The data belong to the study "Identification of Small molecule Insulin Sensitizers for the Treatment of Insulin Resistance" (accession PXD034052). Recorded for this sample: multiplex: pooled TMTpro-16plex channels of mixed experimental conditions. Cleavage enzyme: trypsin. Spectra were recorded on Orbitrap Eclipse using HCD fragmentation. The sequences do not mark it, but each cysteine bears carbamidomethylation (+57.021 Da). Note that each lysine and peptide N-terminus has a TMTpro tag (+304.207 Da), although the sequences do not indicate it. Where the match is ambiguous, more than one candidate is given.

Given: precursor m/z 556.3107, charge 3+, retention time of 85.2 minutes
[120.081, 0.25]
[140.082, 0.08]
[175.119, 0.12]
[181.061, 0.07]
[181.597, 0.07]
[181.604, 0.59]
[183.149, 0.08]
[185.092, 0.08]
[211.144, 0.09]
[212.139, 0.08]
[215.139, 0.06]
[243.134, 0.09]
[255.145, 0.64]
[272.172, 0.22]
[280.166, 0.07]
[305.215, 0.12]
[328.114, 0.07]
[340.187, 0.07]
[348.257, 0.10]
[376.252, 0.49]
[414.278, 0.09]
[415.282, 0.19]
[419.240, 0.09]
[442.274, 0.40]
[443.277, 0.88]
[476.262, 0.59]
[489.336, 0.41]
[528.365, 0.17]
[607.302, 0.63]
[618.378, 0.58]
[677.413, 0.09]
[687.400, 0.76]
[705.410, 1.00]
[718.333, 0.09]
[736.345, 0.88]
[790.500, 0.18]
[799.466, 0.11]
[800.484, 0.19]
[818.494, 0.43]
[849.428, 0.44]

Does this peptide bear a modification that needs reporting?
Modifications to report: none.

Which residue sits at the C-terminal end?
Arginine, i.e. R.

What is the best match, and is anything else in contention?
1. ALESLIEMGFPR [confident, 99%]

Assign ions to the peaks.
120.08 (immonium F), 175.12 (y1), 215.14 (int. LE-CO), 243.13 (int. LE), 255.15 (y2-NH3), 272.17 (y2), 305.22 (whole tag), 348.26 (a1), 376.25 (b1), 419.24 (y3), 476.26 (y4), 489.34 (b2), 607.30 (y5), 618.38 (b3), 677.41 (a4), 687.40 (b4-H2O), 705.41 (b4), 718.33 (y6-H2O), 736.35 (y6), 790.50 (a5), 800.48 (b5-H2O), 818.49 (b5), 849.43 (y7)

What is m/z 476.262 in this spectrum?
The peak at m/z 476.262 is the ion y4, which here means the last 4 residues (GFPR), charge 1+.

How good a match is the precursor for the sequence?
The calculated m/z is 556.3101, so the error is +1.1 ppm.

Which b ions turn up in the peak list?
b1, b2, b3, b4 and b5.